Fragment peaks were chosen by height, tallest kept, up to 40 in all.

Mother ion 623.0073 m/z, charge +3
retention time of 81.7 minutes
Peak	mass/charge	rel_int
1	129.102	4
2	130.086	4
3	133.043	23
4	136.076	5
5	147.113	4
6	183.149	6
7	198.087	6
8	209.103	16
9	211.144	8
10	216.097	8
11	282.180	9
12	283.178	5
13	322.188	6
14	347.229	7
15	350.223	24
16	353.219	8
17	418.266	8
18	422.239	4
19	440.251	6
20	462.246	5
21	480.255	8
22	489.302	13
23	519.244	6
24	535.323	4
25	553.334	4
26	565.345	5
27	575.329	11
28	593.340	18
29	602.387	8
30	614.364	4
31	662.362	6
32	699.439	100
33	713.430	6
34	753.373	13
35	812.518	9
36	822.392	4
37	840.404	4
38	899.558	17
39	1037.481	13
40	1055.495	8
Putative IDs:
#1 AHLGTLC(cam)SQSLPLAASLK | 99%
Modified residues: carbamidomethylation on C7
Chemical formula: C81H139N23O25S
Calculated monoisotopic mass: 1866.0033 Da
Error: -1.7 ppm
Matched intensity: 92%
Bond coverage: 14 of 17
Observed mass: 1866.000 Da
Order taken from the database: A1-H2, G4-T5, S16-L17
Annotation:
y1 147.113
y3 347.229
y4 418.266
y5 489.302
y6 602.387
y7 699.439
y7++ 350.223
y8 812.518
y9 899.558
b2 209.103
b3 322.188
b5 480.255
b6 593.340
b7 753.373
b8 840.404
b10 1055.495
y1-H2O 129.102
y1-NH3 130.086
b5-H2O 462.246
b6-H2O 575.329
b8-H2O 822.392
b10-H2O 1037.481
b10-H2O++ 519.244
a6 565.345
int LP-CO 183.149
int SQ-H2O 198.087
int LP 211.144
int SQ 216.097
int PLA 282.180
int PLAA 353.219
int PLAAS 440.251
int PLAASL 553.334
imm C(cam) 133.043

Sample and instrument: The sample was digested using trypsin. The instrument was Orbitrap Exploris 480, and the fragmentation method was HCD.